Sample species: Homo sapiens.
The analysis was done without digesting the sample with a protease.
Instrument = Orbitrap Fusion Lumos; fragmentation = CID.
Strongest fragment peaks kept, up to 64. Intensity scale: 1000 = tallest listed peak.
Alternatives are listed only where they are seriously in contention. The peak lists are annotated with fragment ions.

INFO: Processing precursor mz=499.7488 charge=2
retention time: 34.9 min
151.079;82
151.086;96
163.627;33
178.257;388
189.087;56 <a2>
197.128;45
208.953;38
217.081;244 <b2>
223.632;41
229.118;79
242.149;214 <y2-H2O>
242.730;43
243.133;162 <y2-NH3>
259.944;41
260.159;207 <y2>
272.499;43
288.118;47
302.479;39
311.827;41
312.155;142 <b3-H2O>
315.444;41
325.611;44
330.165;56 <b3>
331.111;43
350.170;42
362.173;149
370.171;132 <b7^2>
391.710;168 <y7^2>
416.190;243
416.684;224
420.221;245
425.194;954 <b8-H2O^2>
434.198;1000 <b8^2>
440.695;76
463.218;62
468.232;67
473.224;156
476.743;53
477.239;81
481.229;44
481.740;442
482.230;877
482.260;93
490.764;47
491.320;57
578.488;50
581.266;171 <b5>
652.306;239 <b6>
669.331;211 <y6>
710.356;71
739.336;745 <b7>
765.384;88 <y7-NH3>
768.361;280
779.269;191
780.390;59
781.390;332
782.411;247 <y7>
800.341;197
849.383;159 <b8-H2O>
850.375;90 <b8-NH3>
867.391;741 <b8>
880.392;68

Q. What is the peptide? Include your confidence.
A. DTINHASQL (99%)

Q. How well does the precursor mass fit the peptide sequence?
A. Taking 499.7487 as the calculated m/z, the error equals +0.2 ppm.